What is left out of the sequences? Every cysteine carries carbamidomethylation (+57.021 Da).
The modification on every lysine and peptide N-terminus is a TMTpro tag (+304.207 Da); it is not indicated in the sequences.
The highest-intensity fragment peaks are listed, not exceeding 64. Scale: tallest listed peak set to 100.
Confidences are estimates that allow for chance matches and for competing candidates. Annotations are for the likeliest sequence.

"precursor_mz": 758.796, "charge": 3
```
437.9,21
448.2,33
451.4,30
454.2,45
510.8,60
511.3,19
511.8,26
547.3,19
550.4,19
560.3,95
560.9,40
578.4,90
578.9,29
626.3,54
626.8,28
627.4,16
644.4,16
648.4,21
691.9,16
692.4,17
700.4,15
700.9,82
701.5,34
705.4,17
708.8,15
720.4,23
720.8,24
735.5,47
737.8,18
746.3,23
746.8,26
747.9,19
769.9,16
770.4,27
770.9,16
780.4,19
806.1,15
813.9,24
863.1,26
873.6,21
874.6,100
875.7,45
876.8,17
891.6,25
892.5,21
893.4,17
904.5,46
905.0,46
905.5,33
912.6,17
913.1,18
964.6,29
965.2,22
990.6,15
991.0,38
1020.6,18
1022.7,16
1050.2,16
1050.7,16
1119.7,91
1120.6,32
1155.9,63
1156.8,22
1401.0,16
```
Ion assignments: 451.4 y1 | 550.4 y2 | 874.6 y5 | 437.9 y5^2 | 1155.9 y8 | 578.4 y8^2 | 1020.6 b6 | 1119.7 b7 | 560.3 b7^2 | 644.4 b9^2 | 1401.0 b10 | 700.9 b10^2 | 875.7 y5 iso1 | 1120.6 b7 iso1 | 1156.8 y8 iso1
Peptide matches:
- EVM(+15.99)NLLVPALPNLVK | 90%
PTMs: oxidation on M3; Formula: C92[13C]14H182N20[15N]4O27S; Explained intensity: 37%; Bond coverage: 6 of 14; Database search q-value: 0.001; Neutral mass: 2273.366 Da; Order not fixed by the main ion series: E1-L6, P8-A9, P11-L13

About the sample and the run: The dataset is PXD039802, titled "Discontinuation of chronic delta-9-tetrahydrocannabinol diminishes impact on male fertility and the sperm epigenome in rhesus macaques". Species sampled: Macaca mulatta. Adult male rhesus macaques consumed daily THC edibles with stepwise dose increases, then stopped THC; each animal served as its own control. Seminal fluid was sampled before THC, at moderate and heavy THC doses, and after discontinuation, and compared by TMT quantitative proteomics. Conditions of this sample: run type: fraction series; material: seminal fluid; mixed conditions: pre-THC, moderate THC, heavy THC and post-discontinuation samples plus pooled reference. The enzyme used for digestion was trypsin. The instrument used was Orbitrap Fusion. Fragment masses are of low resolution, good to about 0.5 m/z.